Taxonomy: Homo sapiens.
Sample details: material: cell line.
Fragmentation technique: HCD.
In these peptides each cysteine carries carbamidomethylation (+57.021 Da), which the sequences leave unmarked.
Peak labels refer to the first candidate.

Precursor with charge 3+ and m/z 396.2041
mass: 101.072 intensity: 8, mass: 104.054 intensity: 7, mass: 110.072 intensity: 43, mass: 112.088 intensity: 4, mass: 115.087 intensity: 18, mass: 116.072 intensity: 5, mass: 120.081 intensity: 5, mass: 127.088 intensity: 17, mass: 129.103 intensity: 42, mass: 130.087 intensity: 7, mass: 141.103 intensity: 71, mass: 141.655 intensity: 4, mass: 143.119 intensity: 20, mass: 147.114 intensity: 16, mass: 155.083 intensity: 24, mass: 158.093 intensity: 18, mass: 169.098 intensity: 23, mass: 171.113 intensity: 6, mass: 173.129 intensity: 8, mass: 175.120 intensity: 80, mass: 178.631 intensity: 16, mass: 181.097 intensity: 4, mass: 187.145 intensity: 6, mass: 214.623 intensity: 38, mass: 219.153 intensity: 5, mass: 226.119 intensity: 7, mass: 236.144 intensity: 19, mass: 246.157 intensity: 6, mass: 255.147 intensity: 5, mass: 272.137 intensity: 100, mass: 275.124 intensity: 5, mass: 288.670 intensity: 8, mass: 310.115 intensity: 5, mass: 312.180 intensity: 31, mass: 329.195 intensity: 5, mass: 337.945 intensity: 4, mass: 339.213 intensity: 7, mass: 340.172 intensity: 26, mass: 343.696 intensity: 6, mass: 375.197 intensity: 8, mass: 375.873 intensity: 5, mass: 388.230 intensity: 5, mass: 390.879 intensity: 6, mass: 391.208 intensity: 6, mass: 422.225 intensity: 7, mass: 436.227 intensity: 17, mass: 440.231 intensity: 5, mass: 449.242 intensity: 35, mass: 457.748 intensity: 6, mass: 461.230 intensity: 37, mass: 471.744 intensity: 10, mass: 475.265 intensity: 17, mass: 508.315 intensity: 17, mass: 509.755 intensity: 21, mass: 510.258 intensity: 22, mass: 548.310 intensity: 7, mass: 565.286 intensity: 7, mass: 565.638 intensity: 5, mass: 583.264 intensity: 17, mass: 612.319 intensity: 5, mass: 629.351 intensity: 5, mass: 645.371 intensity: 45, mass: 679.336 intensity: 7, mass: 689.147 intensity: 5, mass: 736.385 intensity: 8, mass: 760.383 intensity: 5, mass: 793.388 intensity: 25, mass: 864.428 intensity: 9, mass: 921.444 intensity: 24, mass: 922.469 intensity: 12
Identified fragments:
Imm-M	104.05
Imm-H	110.07
Imm-R-NH3	112.09
internal-PG-CO	127.09
a2	141.10
internal-PG	155.08
y1-NH3	158.09
b2	169.10
y1	175.12
internal-APG	226.12
internal-HH	275.12
y2	312.18
y5(2+)	340.17
y3	449.24
y9(2+)	461.23
y10(2+)	509.76
y10(2+) M+1	510.26
y4	548.31
y5	679.34
y7	793.39
y8	864.43
y9	921.44
Best candidate: PAPGAGGMVHHR, confident
Intensity explained: 47%
Protein match: Receptor tyrosine-protein kinase erbB-2 (ERBB2, P04626)
Neutral mass: 1185.590 Da